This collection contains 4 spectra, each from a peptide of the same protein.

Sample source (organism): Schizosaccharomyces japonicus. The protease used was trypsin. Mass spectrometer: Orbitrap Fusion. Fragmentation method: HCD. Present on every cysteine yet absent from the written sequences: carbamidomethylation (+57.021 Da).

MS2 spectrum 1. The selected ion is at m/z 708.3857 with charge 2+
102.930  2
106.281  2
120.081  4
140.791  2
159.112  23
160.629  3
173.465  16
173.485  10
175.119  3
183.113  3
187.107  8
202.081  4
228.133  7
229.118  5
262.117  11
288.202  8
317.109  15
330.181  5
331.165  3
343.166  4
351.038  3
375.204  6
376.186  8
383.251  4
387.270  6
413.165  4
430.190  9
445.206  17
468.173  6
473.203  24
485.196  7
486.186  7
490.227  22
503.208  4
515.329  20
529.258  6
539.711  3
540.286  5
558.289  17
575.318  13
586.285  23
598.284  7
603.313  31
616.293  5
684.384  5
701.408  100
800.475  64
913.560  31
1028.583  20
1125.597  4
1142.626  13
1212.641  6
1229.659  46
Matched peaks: {"175.119": "y_1+ +R", "288.202": "y_2+ +I", "387.270": "y_3+ +V", "515.329": "y_4+ +Q", "701.408": "y_5+ +W", "800.475": "y_6+ +V", "913.560": "y_7+ +L", "1028.583": "y_8+ +D", "1142.626": "y_9+ +N", "1229.659": "y_10+ +S", "187.107": "b_2+ +SV", "503.208": "b_5+ +SND", "616.293": "b_6+ +L", "684.384": "y_5-NH3+", "1125.597": "y_9-NH3+", "1212.641": "y_10-NH3+", "485.196": "b_5-H2O+", "486.186": "b_5-NH3+", "598.284": "b_6-H2O+", "159.112": "a_2+", "202.081": "internal SN", "228.133": "internal QV", "229.118": "internal DL", "317.109": "internal SND", "430.190": "internal SNDL"}
Candidates:
  SVSNDLVWQVIR	very strong

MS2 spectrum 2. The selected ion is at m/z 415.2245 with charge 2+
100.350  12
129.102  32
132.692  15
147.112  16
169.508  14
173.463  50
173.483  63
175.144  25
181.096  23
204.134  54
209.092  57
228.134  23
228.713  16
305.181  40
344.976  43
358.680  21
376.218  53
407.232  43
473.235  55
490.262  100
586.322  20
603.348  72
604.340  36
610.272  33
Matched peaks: {"147.112": "y_1+ +K", "204.134": "y_2+ +G", "305.181": "y_3+ +T", "376.218": "y_4+ +A", "490.262": "y_5+ +N", "603.348": "y_6+ +L", "129.102": "y_1-H2O+", "473.235": "y_5-NH3+", "586.322": "y_6-NH3+", "209.092": "b_2-H2O+", "228.134": "internal LN"}
Candidates:
  EPLNATGK	very strong

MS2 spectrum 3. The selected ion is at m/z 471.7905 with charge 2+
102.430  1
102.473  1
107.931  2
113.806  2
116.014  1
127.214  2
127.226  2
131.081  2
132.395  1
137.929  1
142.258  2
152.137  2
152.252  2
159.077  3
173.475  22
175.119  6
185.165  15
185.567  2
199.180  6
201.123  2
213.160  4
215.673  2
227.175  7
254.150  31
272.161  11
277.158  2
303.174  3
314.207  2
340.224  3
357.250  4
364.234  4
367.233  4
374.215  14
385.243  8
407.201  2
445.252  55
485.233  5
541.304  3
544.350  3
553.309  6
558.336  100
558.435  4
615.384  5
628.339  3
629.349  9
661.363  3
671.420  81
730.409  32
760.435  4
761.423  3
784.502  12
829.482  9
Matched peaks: {"175.119": "y_1+ +R", "303.174": "y_2+ +Q", "374.215": "y_3+ +A", "445.252": "y_4+ +A", "558.336": "y_5+ +L", "671.420": "y_6+ +L", "784.502": "y_7+ +I", "159.077": "b_2+ +AS", "272.161": "b_3+ +I", "385.243": "b_4+ +L", "541.304": "y_5-NH3+", "254.150": "b_3-H2O+", "367.233": "b_4-H2O+", "131.081": "a_2+", "357.250": "a_4+", "199.180": "internal IL-CO", "201.123": "internal SI", "227.175": "internal IL", "314.207": "internal SIL"}
Candidates:
  ASILLAAQR	very strong

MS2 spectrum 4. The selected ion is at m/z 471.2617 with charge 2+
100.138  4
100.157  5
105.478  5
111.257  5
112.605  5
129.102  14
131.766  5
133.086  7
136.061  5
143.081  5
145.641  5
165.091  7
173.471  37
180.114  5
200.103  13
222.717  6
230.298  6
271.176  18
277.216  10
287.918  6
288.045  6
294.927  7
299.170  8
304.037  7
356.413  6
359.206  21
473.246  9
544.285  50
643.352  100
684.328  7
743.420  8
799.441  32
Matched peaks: {"359.206": "y_3+ +SPR", "473.246": "y_4+ +N", "544.285": "y_5+ +A", "643.352": "y_6+ +V", "799.441": "y_8+ +GV", "143.081": "b_2+ +AA", "200.103": "b_3+ +G", "299.170": "b_4+ +V", "271.176": "a_4+"}
Candidates:
  AAGVVANSPR	very strong

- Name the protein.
  60S ribosomal protein L28/L44 (rpl44, B6JWF0).

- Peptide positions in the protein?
  SVSNDLVWQVIR (2-13), EPLNATGK (33-40), AAGVVANSPR (53-62), ASILLAAQR (120-128).

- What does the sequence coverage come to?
  Covered residues: 39/133 (29%).